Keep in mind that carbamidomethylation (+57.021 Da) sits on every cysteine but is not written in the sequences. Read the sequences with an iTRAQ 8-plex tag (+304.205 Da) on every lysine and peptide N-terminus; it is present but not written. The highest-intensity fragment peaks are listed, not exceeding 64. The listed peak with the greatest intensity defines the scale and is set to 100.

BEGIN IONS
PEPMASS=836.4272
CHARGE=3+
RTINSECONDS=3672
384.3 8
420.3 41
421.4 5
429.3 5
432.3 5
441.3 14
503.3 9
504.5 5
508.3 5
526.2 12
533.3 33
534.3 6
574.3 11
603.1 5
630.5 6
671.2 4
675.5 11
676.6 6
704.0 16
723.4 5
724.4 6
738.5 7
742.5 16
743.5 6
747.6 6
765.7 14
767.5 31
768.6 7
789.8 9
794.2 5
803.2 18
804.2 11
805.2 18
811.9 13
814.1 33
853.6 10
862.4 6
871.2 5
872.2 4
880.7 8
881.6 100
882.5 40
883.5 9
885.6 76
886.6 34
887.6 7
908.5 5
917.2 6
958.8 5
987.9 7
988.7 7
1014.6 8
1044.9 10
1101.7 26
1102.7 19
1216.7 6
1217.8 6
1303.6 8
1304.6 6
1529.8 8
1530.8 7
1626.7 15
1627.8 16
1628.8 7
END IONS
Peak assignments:
432.3,y4
503.3,y5
574.3,y6
675.5,y7
885.6,y9
1014.6,y10
1101.7,y11
1216.7,y12
1303.6,y13
1529.8,y15
765.7,y15(2+)
1626.7,y16
814.1,y16(2+)
871.2,y17(2+)
987.9,y19(2+)
1044.9,y20(2+)
420.3,b1
533.3,b2
630.5,b3
767.5,b4
384.3,b4(2+)
881.6,b5
441.3,b5(2+)
603.1,b8(2+)
704.0,b10(2+)
747.6,b11(2+)
811.9,b12(2+)
917.2,b14(2+)
805.2,y16-18(2+)
738.5,b11-18(2+)
853.6,a5
421.4,b1 M+1
534.3,b2 M+1
768.6,b4 M+1
882.5,b5 M+1
886.6,y9 M+1
1102.7,y11 M+1
1304.6,y13 M+1
1530.8,y15 M+1
1627.8,y16 M+1
Candidate: DLPHNPPESDSEPLTAALSGR
Estimated probability: 99%
Elemental formula: C100[13C]7H171N30[15N]O38
Calculated mass: 2506.2606 Da
Precursor mass error: -0.4 ppm
Intensity explained: 80%
Observed mass: 2506.260 Da
Residues whose order the peaks leave open: P7-E8, P13-L14, L18-R21

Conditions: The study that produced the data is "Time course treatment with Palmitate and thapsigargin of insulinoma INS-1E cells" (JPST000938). The material is from Rattus rattus. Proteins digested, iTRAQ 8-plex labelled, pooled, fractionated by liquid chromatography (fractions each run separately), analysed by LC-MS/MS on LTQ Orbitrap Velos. The sample: material: INS-1E insulinoma cells; strain: INS-1E. Proteolysis: trypsin. Precursors were fragmented using CID; instrument: LTQ Orbitrap Velos. Fragment m/z values are accurate only to about 0.5.